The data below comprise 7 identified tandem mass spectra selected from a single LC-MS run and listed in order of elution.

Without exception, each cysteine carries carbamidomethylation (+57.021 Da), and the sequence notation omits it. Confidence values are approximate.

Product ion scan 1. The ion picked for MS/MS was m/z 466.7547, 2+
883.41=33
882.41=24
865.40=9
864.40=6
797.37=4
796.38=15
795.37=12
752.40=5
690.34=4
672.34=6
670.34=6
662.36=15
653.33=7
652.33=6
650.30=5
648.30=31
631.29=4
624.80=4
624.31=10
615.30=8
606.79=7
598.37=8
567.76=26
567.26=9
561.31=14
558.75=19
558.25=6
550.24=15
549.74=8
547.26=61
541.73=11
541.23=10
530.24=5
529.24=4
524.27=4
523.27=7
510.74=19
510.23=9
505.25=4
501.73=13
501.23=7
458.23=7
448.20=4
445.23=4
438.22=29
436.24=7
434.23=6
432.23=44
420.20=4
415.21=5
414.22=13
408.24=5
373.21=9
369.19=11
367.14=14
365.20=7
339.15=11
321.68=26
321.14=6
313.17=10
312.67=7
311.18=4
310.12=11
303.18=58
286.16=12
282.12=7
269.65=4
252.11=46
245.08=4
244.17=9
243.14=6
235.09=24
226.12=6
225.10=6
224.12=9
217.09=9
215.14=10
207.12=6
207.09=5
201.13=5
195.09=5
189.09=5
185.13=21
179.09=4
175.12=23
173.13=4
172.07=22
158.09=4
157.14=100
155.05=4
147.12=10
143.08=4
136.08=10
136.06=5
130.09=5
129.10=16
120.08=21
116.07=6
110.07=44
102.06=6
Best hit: GNVTGIM(+15.99)PK
Match confidence: 90%
Alternatives: none in contention
Precursor mass error: +16.2 ppm
Intensity explained: 8%
Bond coverage: 5 of 8
Residues the ladder does not order: G1-N2, G5-M7
Matched peaks:
b2 172.07
y1-H2O 129.10
y6 662.36
y5 561.31
y1 147.12
y2 244.17
y6-CH4SO 598.37
y1-NH3 130.09
b2-NH3 155.05

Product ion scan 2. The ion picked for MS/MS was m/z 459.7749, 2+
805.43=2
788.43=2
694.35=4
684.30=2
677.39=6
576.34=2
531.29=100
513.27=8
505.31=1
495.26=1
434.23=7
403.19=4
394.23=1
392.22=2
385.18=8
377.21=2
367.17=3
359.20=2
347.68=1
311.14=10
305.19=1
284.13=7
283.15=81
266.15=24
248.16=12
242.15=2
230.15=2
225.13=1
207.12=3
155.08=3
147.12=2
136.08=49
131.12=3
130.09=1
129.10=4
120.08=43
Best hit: IQTALSSAK
Match confidence: 90%
Alternatives: none in contention
Precursor mass error: +18.5 ppm
Intensity explained: 6%
Bond coverage: 6 of 8
Residues the ladder does not order: I1-Q2, S7-A8
Matched peaks:
y7 677.39
y1-H2O 129.10
b2 242.15
y1 147.12
y4 392.22
y8-NH3 788.43
y6 576.34
y8-H2O^2 394.23
b2-NH3 225.13
y1-NH3 130.09
y5 505.31
y3 305.19

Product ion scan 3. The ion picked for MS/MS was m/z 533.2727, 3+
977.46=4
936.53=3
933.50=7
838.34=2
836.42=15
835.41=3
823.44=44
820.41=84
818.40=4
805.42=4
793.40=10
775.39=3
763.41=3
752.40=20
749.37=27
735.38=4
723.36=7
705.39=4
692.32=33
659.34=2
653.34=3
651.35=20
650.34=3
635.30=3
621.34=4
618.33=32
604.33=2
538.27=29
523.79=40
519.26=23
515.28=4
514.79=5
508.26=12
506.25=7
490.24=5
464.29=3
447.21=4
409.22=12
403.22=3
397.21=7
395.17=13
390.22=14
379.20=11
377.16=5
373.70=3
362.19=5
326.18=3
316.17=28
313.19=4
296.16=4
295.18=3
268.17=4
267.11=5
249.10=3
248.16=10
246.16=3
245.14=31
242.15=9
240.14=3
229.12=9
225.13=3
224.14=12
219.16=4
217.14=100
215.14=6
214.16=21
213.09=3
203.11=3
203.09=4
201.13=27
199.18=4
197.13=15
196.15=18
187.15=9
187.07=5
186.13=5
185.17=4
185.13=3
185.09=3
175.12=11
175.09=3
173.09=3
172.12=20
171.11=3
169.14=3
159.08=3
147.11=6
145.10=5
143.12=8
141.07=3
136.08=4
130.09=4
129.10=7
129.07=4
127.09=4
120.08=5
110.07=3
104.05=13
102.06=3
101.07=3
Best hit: EHQIIDGLGEEETK
Match confidence: 90%
Alternatives: none in contention
Precursor mass error: +20.7 ppm
Intensity explained: 16%
Bond coverage: 10 of 13
Source protein: Polyribonucleotide nucleotidyltransferase (pnp, A0A1D2KHP7)
Residues the ladder does not order: E1-H2, D6-G7
Matched peaks:
y6 692.32
b10-NH3^2 538.27
b3 395.17
b4 508.26
y2 248.16
b7 793.40
y1-H2O 129.10
y4 506.25
y1 147.11
b3-H2O 377.16
b2 267.11
y9 977.46
b5 621.34
y1-NH3 130.09
Imm-Q 101.07
Imm-H 110.07
y5 635.30
a1 102.06
b2-H2O 249.10

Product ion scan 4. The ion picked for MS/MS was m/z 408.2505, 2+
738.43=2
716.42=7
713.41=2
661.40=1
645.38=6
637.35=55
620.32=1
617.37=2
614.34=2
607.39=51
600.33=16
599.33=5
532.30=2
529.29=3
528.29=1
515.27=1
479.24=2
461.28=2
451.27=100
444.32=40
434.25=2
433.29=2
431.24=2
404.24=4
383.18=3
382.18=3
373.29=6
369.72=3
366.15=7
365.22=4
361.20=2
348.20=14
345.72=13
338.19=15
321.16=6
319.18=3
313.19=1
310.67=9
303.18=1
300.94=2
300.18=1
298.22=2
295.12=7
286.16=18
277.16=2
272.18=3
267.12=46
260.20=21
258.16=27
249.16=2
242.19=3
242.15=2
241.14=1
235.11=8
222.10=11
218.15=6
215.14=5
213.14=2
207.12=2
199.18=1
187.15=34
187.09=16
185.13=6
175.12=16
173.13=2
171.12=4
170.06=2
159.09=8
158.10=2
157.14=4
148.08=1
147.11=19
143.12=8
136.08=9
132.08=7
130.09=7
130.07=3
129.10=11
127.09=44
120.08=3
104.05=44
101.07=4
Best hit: VALQWAK
Match confidence: 90%
Alternatives: none in contention
Precursor mass error: +20.0 ppm
Intensity explained: 11%
Bond coverage: 6 of 6
Source protein: N-acetyltransferase (BTBSAS_280016, A0A1D2K1M5)
Residues the ladder does not order: none
Matched peaks:
y1 147.11
y1-H2O 129.10
a2 143.12
Imm-W 159.09
y1-NH3 130.09
y6 716.42
y5 645.38
y2 218.15
b2 171.12
y3 404.24
Imm-Q 101.07
y4 532.30
y4-NH3 515.27

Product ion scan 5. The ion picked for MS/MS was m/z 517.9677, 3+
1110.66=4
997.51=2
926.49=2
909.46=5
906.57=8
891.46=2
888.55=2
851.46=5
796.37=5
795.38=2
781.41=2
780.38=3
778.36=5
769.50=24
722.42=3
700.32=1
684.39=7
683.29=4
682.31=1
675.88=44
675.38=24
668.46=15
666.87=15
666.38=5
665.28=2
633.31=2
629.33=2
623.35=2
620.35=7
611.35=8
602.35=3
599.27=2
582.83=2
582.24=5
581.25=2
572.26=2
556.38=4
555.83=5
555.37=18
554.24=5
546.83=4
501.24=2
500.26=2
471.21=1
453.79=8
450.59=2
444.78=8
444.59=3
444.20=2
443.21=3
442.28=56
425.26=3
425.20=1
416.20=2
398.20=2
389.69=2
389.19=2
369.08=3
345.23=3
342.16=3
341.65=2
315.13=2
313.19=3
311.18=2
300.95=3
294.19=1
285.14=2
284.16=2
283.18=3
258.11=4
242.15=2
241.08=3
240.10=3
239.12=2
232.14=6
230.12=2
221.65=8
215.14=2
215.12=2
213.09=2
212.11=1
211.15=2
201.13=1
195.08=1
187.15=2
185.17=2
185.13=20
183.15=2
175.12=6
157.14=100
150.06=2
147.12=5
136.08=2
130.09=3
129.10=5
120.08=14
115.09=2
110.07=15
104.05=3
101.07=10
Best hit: AIQEGFHTLLPIGR
Match confidence: 99%
Alternatives: none in contention
Precursor mass error: +15.7 ppm
Intensity explained: 73%
Bond coverage: 11 of 13
Source protein: DNA mismatch repair protein MutL (mutL, A0A2X0S420)
Residues the ladder does not order: A1-I2, G5-F6
Matched peaks:
a2 157.14
y4 442.28
y12-NH3^2 675.88
y12-H2O^2 675.38
y7 769.50
b2 185.13
y5 555.37
y6 668.46
Imm-H 110.07
Imm-F 120.08
Imm-Q 101.07
y8 906.57
y4^2 221.65
y8-H2O^2 444.78
y11-H2O^2 611.35
y8^2 453.79
y11^2 620.35
y1 175.12
y2 232.14
y10^2 555.83
y10-H2O^2 546.83
internal QE 258.11
y10 1110.66
b3 313.19
y3 345.23
y4-NH3 425.26
internal QE-H2O 240.10
internal GFHT 443.21
internal GFH 342.16
internal LP-CO 183.15
internal QE-CO 230.12
internal IQ 242.15
internal QEG 315.13
internal TL 215.14
internal HT 239.12
y8-H2O 888.55
internal TL-CO 187.15
y2-NH3 215.12
internal FH 285.14
internal LP 211.15

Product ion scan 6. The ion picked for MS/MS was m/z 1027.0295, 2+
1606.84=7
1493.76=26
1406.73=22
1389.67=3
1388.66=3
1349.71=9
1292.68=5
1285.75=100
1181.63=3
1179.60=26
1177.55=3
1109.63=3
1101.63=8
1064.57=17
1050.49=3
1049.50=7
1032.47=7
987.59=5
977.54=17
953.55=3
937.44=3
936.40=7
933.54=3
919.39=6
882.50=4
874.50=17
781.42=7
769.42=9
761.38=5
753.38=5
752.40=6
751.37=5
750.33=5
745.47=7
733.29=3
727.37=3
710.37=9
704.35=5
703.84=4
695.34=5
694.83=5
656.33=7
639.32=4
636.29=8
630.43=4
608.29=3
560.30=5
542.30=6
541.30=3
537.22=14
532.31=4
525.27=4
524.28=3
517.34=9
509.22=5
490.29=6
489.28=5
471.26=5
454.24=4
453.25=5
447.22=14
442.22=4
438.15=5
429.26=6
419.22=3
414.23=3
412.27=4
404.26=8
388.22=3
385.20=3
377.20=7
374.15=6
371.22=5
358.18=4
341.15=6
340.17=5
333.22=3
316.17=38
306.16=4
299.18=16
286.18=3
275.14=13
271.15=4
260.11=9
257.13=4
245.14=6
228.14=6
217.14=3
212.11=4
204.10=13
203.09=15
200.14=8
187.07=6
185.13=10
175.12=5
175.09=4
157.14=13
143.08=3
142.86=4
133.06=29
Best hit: AMLMLSGGIDSPVAGYLAMR
Match confidence: 99%
Alternatives: none in contention
Precursor mass error: +11.6 ppm
Intensity explained: 33%
Bond coverage: 16 of 19
Residues the ladder does not order: A1-M2, P12-V13, G15-Y16
Matched peaks:
b3 316.17
y15 1493.76
y11 1179.60
y14 1406.73
y9 977.54
y10 1064.57
b2 203.09
b4 447.22
y6 710.37
y13 1349.71
y3 377.20
y7 781.42
y16 1606.84
internal GGI 228.14
y4 490.29
b5-H2O 542.30
y12 1292.68
b8 761.38
y1 175.12
b5 560.30
a2 175.09
y2 306.16
a5 532.31
a4 419.22

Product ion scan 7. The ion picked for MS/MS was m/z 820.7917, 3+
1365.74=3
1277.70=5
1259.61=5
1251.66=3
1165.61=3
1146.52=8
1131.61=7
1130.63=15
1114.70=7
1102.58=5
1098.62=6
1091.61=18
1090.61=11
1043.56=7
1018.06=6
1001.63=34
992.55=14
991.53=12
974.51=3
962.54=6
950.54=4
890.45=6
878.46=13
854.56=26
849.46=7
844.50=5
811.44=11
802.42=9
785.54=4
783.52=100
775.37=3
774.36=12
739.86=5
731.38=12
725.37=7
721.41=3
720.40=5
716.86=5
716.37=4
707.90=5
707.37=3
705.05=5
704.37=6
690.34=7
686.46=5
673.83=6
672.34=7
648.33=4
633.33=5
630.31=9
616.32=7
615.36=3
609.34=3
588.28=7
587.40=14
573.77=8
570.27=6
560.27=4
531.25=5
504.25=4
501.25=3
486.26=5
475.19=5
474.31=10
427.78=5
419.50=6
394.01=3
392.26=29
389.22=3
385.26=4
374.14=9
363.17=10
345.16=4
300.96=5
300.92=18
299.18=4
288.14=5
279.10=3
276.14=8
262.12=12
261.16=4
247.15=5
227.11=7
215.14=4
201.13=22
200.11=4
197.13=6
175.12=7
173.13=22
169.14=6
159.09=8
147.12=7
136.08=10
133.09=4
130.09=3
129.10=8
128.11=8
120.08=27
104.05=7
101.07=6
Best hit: VTPEM(+15.99)TIWKDEIFAPVLSIVR
Match confidence: 99%
Alternatives: none in contention
Precursor mass error: +16.2 ppm
Intensity explained: 44%
Bond coverage: 10 of 20
Residues the ladder does not order: V1-T2, P3-K9, D10-E11, S18-V20
Matched peaks:
y7 783.52
y9 1001.63
y7^2 392.26
Imm-F 120.08
y8 854.56
a2 173.13
b2 201.13
y19^2 1130.63
y5 587.40
internal PEM(+15.99)TIW 774.36
y4 474.31
internal PEM(+15.99) 374.14
Imm-W 159.09
internal PEM(+15.99)TI 588.28
Imm-M 104.05
y1 175.12
y19-CH4SO^2 1098.62
b11^2 673.83
b9 1102.58
y6 686.46
internal TPEM(+15.99) 475.19
y8^2 427.78
internal KDEI 486.26

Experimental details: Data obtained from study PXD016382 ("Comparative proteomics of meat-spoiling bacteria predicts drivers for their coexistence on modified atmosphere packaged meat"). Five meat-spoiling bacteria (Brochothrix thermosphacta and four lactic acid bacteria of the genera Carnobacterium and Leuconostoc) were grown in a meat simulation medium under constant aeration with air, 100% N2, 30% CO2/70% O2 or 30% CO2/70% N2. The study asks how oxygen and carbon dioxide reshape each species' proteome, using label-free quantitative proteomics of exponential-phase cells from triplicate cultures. Sample details: material: bacterial cells; medium: meat simulation medium; time: exponential growth phase. Protein cleavage by trypsin. Fragmentation was carried out by HCD, with Q Exactive HF-X as the instrument.